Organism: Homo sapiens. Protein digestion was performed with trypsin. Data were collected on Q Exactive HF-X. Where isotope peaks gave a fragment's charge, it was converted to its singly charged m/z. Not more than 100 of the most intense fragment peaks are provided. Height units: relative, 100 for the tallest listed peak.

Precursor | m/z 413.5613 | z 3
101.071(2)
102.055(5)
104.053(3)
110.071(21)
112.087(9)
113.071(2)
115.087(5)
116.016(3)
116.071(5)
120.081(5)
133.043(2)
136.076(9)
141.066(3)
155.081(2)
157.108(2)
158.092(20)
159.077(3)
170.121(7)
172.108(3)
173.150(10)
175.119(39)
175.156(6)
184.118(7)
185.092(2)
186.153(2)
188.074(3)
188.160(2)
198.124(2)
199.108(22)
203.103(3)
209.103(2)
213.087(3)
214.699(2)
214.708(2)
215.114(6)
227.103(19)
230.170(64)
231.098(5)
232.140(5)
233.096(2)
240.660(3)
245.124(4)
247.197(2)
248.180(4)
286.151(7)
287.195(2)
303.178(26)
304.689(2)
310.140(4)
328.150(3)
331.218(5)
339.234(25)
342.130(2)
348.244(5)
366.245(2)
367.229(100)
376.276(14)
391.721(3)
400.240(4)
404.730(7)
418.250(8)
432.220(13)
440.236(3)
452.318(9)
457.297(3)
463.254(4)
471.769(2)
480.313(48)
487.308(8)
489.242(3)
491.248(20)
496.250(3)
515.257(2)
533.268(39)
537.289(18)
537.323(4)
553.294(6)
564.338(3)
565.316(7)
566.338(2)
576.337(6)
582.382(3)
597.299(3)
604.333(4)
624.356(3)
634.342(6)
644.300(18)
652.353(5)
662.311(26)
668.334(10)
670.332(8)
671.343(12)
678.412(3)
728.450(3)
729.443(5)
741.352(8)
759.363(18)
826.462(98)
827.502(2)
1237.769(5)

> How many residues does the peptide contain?
Peptide length = 9 residues.

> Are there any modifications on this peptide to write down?
Yes, it bears a TMT 6/10/11-plex tag on the N-terminus.

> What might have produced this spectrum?
(+229.16)-HLPETEAGR
Probability correct: 99%

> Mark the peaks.
102.055 is Imm-E, 110.071 is Imm-H, 112.087 is Imm-R-NH3, 157.108 is y1-H2O, 158.092 is y1-NH3, 175.119 is y1, 184.118 is b1^2+, 199.108 is internal PE-CO, 203.103 is internal ET-CO, 213.087 is internal ET-H2O, 215.114 is y2-NH3, 227.103 is internal PE, 230.170 is cleaved tag, 231.098 is internal ET, 232.140 is y2, 240.660 is b2^2+, 286.151 is y3-NH3, 303.178 is y3, 310.140 is internal PET-H2O, 328.150 is internal PET, 339.234 is a1, 367.229 is b1, 432.220 is y4, 452.318 is a2, 480.313 is b2, 515.257 is y5-H2O, 533.268 is y5, 644.300 is y6-H2O, 662.311 is y6, 741.352 is y7-H2O, 759.363 is y7

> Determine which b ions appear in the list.
b1 and b2.

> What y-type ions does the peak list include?
y1, y2, y3, y4, y5, y6 and y7.